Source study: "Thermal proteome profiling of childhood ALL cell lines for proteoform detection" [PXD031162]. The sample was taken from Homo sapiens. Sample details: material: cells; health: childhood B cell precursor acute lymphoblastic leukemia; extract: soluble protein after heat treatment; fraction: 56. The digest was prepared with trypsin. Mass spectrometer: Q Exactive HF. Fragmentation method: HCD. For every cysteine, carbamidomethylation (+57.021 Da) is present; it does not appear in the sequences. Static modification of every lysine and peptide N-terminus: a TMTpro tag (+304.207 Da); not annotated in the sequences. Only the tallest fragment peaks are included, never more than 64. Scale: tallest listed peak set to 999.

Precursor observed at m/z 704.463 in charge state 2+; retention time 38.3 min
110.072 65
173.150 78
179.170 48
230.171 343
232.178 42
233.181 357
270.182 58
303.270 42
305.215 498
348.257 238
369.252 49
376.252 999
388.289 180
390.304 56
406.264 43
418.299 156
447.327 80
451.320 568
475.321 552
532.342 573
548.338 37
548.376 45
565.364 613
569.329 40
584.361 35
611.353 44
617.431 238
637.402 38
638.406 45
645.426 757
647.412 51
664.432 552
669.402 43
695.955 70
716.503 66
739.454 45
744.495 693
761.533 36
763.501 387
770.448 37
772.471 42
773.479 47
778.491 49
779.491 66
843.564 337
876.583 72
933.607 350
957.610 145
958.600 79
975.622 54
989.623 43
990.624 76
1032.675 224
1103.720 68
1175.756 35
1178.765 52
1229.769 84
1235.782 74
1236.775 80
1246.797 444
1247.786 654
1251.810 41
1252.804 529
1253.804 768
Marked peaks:
451.32 y1
565.36 y2
664.43 y3
763.50 y4
876.58 y5
933.61 y6
1032.68 y7
376.25 b1
475.32 b2
532.34 b3
645.43 b4
744.50 b5
843.56 b6
957.61 b7
548.34 y2-17
647.41 y3-17
348.26 a1
447.33 a2
617.43 a4
716.50 a5
695.96 p-17^2+
270.18 VGI internal
369.25 VGIV internal
305.22 cleaved tag
Assignment: AVGIVVNK
Match probability: 0.99
Calculated monoisotopic mass: 1406.9106 Da | Matched intensity: 62% | Bond coverage: 7 of 7 | Measured neutral mass: 1406.911 Da | Specificity: one end was not made by the enzyme